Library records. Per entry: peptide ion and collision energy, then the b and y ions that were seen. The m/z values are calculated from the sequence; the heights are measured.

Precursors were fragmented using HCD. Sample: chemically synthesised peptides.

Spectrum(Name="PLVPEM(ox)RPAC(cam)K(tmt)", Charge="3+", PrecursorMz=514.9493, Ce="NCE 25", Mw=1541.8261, peaks=[(211.144, 0.35, "b2"), (310.213, 0.17, "b3"), (504.271, 0.03, "y6 2+"), (568.791, 0.01, "y7 2+"), (617.318, 1.00, "y8 2+"), (666.852, 0.27, "y9 2+"), (723.394, 0.07, "y10 2+")])

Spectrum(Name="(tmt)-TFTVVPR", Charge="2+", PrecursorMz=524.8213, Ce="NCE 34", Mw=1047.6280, peaks=[(175.119, 0.42, "y1"), (272.172, 0.45, "y2"), (331.218, 0.32, "b1"), (371.240, 0.08, "y3"), (470.309, 0.09, "y4"), (478.286, 0.14, "b2"), (571.356, 0.18, "y5"), (579.334, 0.51, "b3"), (678.402, 1.00, "b4"), (718.425, 0.29, "y6"), (777.471, 0.92, "b5")])

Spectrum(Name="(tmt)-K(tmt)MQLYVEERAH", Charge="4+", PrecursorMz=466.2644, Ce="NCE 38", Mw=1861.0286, peaks=[(156.077, 0.19, "y1"), (227.114, 0.04, "y2"), (256.632, 0.03, "y4 2+"), (294.218, 0.09, "b1 2+"), (359.738, 0.26, "b2 2+"), (370.688, 0.01, "y6 2+"), (383.215, 0.04, "y3"), (423.767, 1.00, "b3 2+"), (480.309, 0.39, "b4 2+"), (512.258, 0.12, "y4"), (545.981, 0.03, "b9 3+"), (561.841, 0.12, "b5 2+"), (611.375, 0.02, "b6 2+"), (641.300, 0.19, "y5"), (675.896, 0.02, "b7 2+"), (740.369, 0.11, "y6"), (846.527, 0.01, "b3"), (903.432, 0.03, "y7")])

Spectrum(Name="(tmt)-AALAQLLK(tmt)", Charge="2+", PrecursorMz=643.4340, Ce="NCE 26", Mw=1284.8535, peaks=[(301.207, 0.55, "b1"), (372.244, 0.50, "b2"), (376.276, 1.00, "y1"), (485.328, 0.90, "b3"), (489.360, 0.66, "y2"), (556.366, 0.62, "b4"), (602.444, 0.46, "y3"), (684.424, 0.57, "b5"), (730.502, 0.63, "y4"), (797.508, 0.57, "b6"), (801.540, 0.86, "y5"), (910.592, 0.63, "b7"), (914.624, 0.41, "y6"), (985.661, 0.55, "y7")])

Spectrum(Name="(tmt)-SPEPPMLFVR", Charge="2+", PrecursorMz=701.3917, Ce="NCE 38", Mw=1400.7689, peaks=[(175.119, 0.40, "y1"), (274.187, 0.04, "y2"), (317.202, 0.71, "b1"), (381.720, 0.04, "y6 2+"), (421.256, 0.05, "y3"), (430.247, 0.13, "y7 2+"), (534.340, 0.03, "y4"), (543.298, 0.52, "b3"), (640.350, 0.09, "b4"), (762.433, 0.08, "y6"), (859.486, 1.00, "y7"), (868.444, 0.22, "b6"), (981.528, 0.14, "b7"), (1085.581, 0.45, "y9"), (1128.596, 0.07, "b8")])

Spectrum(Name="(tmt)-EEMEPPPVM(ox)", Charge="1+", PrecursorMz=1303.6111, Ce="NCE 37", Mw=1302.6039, peaks=[(166.053, 0.07, "y1"), (265.122, 0.05, "y2"), (359.213, 0.30, "b1"), (362.174, 0.18, "y3"), (459.227, 0.58, "y4"), (488.255, 1.00, "b2"), (556.280, 0.29, "y5"), (619.296, 0.64, "b3"), (748.339, 0.75, "b4"), (845.391, 0.42, "b5"), (942.444, 0.04, "b6")])

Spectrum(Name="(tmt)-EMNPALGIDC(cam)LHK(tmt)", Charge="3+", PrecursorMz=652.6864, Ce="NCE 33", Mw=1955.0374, peaks=[(257.171, 0.39, "y2 2+"), (313.713, 0.03, "y3 2+"), (359.213, 0.04, "b1"), (376.276, 0.84, "y1"), (393.728, 0.26, "y4 2+"), (451.242, 0.17, "y5 2+"), (490.253, 0.10, "b2"), (507.784, 0.04, "y6 2+"), (513.335, 0.79, "y2"), (536.295, 0.20, "y7 2+"), (592.837, 0.06, "y8 2+"), (604.296, 1.00, "b3"), (626.419, 0.17, "y3"), (676.882, 0.12, "y10 2+"), (772.386, 0.68, "b5"), (786.449, 0.22, "y4"), (790.892, 0.04, "b12 2+"), (885.470, 0.26, "b6"), (901.476, 0.44, "y5"), (942.492, 0.49, "b7"), (1014.560, 0.04, "y6"), (1055.576, 0.12, "b8"), (1071.582, 0.27, "y7"), (1170.603, 0.16, "b9"), (1184.666, 0.12, "y8"), (1330.633, 0.05, "b10")])

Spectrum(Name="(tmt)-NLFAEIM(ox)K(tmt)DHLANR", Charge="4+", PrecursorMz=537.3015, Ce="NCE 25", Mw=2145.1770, peaks=[(175.119, 0.16, "y1"), (289.162, 0.03, "y2"), (305.675, 0.43, "y5 2+"), (344.213, 0.09, "b1"), (360.199, 0.40, "y3"), (361.547, 0.07, "y7 3+"), (363.188, 0.07, "y6 2+"), (410.559, 0.10, "y8 3+"), (448.254, 0.74, "y9 3+"), (457.297, 0.60, "b2"), (473.283, 0.53, "y4"), (491.268, 0.14, "y10 3+"), (514.947, 0.14, "y11 3+"), (541.817, 0.31, "y7 2+"), (558.641, 0.50, "b10 3+"), (563.970, 0.05, "y12 3+"), (596.336, 0.36, "b11 3+"), (601.664, 0.03, "y13 3+"), (604.366, 0.43, "b3"), (610.342, 0.26, "y5"), (615.335, 0.72, "y8 2+"), (620.015, 0.07, "b12 3+"), (658.029, 0.21, "b13 3+"), (671.877, 0.36, "y9 2+"), (675.403, 0.45, "b4"), (711.415, 0.05, "b8 2+"), (725.369, 0.14, "y6"), (736.398, 0.28, "y10 2+"), (768.928, 0.36, "b9 2+"), (771.917, 0.33, "y11 2+"), (804.445, 1.00, "b5"), (845.451, 0.05, "y12 2+"), (917.529, 0.07, "b6")])

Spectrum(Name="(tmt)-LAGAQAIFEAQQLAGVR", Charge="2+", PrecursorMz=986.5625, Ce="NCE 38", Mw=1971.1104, peaks=[(175.119, 0.39, "y1"), (274.187, 0.03, "y2"), (331.209, 0.12, "y3"), (343.254, 1.00, "b1"), (402.246, 0.15, "y4"), (414.291, 0.56, "b2"), (471.313, 0.47, "b3"), (515.330, 0.12, "y5"), (542.350, 0.44, "b4"), (643.389, 0.11, "y6"), (670.409, 0.61, "b5"), (741.446, 0.75, "b6"), (771.447, 0.09, "y7"), (842.484, 0.49, "y8"), (854.530, 0.55, "b7"), (971.527, 0.18, "y9"), (1001.598, 0.19, "b8"), (1118.595, 0.41, "y10"), (1130.641, 0.24, "b9"), (1201.678, 0.14, "b10"), (1231.679, 0.26, "y11"), (1302.716, 0.31, "y12"), (1329.736, 0.07, "b11"), (1430.775, 0.19, "y13"), (1457.795, 0.05, "b12"), (1501.812, 0.11, "y14"), (1558.834, 0.34, "y15"), (1570.879, 0.02, "b13"), (1629.871, 0.47, "y16"), (1641.916, 0.02, "b14"), (1798.006, 0.05, "b16")])

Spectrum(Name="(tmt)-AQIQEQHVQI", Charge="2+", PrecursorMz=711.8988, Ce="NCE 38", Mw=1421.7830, peaks=[(260.160, 0.04, "y2"), (301.207, 0.08, "b1"), (359.229, 0.01, "y3"), (429.266, 0.29, "b2"), (496.288, 0.06, "y4"), (532.788, 0.67, "b7 2+"), (542.350, 0.30, "b3"), (582.322, 0.14, "b8 2+"), (646.351, 0.08, "b9 2+"), (670.409, 0.37, "b4"), (799.451, 0.48, "b5"), (927.510, 1.00, "b6"), (1064.569, 0.07, "b7"), (1163.637, 0.01, "b8")])

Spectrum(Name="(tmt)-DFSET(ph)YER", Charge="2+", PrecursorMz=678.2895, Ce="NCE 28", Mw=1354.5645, peaks=[(175.119, 1.00, "y1"), (304.162, 0.21, "y2"), (345.197, 0.41, "b1"), (467.225, 0.90, "y3"), (492.266, 0.11, "b2"), (579.298, 0.08, "b3"), (708.340, 0.43, "b4"), (1011.382, 0.09, "y7"), (1181.460, 0.13, "b7")])

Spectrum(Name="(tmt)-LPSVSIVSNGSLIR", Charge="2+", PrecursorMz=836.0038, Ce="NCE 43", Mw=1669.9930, peaks=[(175.119, 0.54, "y1"), (288.203, 0.08, "y2"), (343.254, 1.00, "b1"), (401.287, 0.05, "y3"), (440.307, 0.03, "b2"), (488.319, 0.04, "y4"), (527.339, 0.13, "b3"), (545.341, 0.10, "y5"), (626.407, 0.10, "b4"), (659.383, 0.07, "y6"), (713.440, 0.23, "b5"), (746.416, 0.12, "y7"), (826.524, 0.14, "b6"), (845.484, 0.11, "y8"), (925.592, 0.06, "b7"), (958.568, 0.07, "y9"), (1012.624, 0.02, "b8"), (1045.600, 0.16, "y10"), (1126.667, 0.02, "b9"), (1144.668, 0.06, "y11"), (1183.688, 0.02, "b10"), (1231.700, 0.10, "y12"), (1270.720, 0.02, "b11"), (1328.753, 0.64, "y13"), (1496.889, 0.04, "b13")])

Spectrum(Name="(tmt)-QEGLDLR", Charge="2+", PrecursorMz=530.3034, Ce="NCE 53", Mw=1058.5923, peaks=[(175.119, 1.00, "y1"), (288.203, 0.96, "y2"), (358.229, 0.19, "b1"), (403.230, 0.01, "y3"), (487.271, 0.14, "b2"), (544.293, 0.19, "b3"), (573.336, 0.02, "y5"), (657.377, 0.03, "b4"), (772.404, 0.05, "b5")])

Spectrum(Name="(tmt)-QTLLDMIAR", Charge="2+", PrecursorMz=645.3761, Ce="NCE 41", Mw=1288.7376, peaks=[(175.119, 0.67, "y1"), (246.156, 0.10, "y2"), (303.157, 0.01, "y5 2+"), (358.229, 0.31, "b1"), (359.240, 0.09, "y3"), (459.276, 0.27, "b2"), (490.281, 0.88, "y4"), (572.361, 0.31, "b3"), (605.308, 0.08, "y5"), (685.445, 0.12, "b4"), (718.392, 0.07, "y6"), (800.472, 1.00, "b5"), (831.476, 0.07, "y7"), (931.512, 0.24, "b6"), (932.523, 0.27, "y8"), (1044.596, 0.05, "b7")])